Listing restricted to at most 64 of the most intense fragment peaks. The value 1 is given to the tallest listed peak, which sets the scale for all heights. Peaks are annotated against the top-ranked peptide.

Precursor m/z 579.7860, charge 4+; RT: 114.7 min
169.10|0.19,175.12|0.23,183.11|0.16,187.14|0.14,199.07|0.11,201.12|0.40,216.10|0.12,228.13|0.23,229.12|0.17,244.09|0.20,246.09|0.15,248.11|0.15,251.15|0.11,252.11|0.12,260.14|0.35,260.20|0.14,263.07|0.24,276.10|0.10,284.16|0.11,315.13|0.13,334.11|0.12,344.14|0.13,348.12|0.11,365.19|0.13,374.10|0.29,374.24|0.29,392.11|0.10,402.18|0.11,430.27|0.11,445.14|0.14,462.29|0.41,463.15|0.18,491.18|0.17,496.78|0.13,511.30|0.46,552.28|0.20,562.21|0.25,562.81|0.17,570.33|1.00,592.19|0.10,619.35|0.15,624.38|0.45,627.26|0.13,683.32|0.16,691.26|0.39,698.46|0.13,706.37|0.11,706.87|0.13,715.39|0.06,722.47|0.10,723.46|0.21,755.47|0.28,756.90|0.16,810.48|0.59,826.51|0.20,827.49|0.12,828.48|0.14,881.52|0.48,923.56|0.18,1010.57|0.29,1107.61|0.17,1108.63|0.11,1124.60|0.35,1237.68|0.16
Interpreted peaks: 260.20: y2 +LK | 374.24: y3 +N | 511.30: y4 +H | 624.38: y5 +L | 810.48: y7 +SV | 881.52: y8 +A | 1010.57: y9 +E | 1124.60: y10 +N | 562.81: y10^2 | 1237.68: y11 +L | 619.35: y11^2 | 706.37: y12^2 +C[Propionamide] | 756.90: y13^2 +T | 229.12: b2 +VE | 344.14: b3 +D | 491.18: b4 +M[Oxidation] | 691.26: b6 +AE | 496.78: y9-18^2 | 627.26: b6-64 | 201.12: a2 | 216.10: NE-28 internal | 228.13: LN internal | 244.09: NE internal | 248.11: TC[Propionamide]-28 internal | 251.15: LH internal | 252.11: HN internal | 263.07: DM[Oxidation] internal | 276.10: TC[Propionamide] internal | 315.13: NEA internal | 334.11: DM[Oxidation]A internal | 348.12: M[Oxidation]AE internal | 365.19: LHN internal | 374.10: EDM[Oxidation]-18 internal | 392.11: EDM[Oxidation] internal | 402.18: C[Propionamide]LN internal | 463.15: EDM[Oxidation]A internal | 706.87: y12^2 iso1
Best candidate: VEDM[Oxidation]AELTC[Propionamide]LNEASVLHNLK
Match confidence: 90%
Alternative assignments: none
Molecular formula: C97H162N26O35S2
Error: +0.5 ppm
Explained intensity: 59%
Bond coverage: 15 of 19
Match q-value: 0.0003
Measured neutral mass: 2315.115 Da
Residues whose order the peaks leave open: V1-E2, A5-E6, S14-V15, L19-K20

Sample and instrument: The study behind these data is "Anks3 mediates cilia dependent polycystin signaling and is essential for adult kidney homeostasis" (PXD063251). Origin (species): Mus musculus. Conditions of this sample: strain: Pkd1 flox/flox; Pax8rtTA; TetOCre; material: primary kidney cell culture; extract: anti-Anks3 immunoprecipitate, 75 kDa gel band. The digest was prepared with trypsin. The peptides were measured on Q Exactive Plus.